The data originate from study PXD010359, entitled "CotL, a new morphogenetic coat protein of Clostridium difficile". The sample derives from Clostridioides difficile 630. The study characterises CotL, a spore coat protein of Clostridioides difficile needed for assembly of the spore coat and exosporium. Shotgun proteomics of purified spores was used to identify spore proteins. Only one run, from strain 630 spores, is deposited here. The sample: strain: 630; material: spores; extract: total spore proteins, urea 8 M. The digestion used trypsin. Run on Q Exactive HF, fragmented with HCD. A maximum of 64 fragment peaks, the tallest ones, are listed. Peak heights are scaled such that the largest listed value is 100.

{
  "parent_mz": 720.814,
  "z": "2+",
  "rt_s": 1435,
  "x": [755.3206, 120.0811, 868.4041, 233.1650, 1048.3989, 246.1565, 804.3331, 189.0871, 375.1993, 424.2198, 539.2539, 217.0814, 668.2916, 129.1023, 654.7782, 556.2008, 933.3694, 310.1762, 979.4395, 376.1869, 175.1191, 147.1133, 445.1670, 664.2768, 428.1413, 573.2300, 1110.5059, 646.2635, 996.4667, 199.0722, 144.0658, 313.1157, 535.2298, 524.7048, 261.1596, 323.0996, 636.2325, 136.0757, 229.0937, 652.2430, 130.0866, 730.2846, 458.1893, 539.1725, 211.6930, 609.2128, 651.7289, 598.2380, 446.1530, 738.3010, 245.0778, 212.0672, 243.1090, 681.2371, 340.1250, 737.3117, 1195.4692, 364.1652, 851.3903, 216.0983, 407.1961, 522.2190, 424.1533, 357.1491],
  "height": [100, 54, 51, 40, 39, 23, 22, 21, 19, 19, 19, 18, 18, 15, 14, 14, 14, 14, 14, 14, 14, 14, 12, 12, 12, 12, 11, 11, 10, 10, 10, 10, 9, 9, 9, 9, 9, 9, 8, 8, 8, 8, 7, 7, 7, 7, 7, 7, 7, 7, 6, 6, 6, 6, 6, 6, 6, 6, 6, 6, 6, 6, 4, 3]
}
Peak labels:
m/z 129.10: y1-H2O
m/z 130.09: y1-NH3
m/z 136.08: Y immonium
m/z 147.11: y1
m/z 189.09: a2
m/z 199.07: b2-H2O
m/z 216.10: internal TN
m/z 217.08: b2
m/z 229.09: internal NN
m/z 243.11: internal NQ
m/z 245.08: internal ED
m/z 310.18: y2
m/z 313.12: b3-H2O
m/z 357.15: internal NNQ
m/z 407.20: y3-NH3
m/z 424.22: y3
m/z 428.14: b4-NH3
m/z 445.17: b4
m/z 446.15: internal SEDN
m/z 522.22: y4-NH3
m/z 539.25: y4
m/z 556.20: b5-NH3
m/z 573.23: b5
m/z 654.78: y11-NH3++
m/z 668.29: y5
m/z 737.31: y6-H2O
m/z 738.30: y6-NH3
m/z 755.32: y6
m/z 851.39: y7-NH3
m/z 868.40: y7
m/z 979.44: y8-NH3
m/z 996.47: y8
m/z 1110.51: y9
Assignment: DTNNQISEDNYK (99%)
Chemical formula: C58H89N17O26
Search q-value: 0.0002
Neutral mass: 1439.613 Da
Stretches of unproven order: D1-T2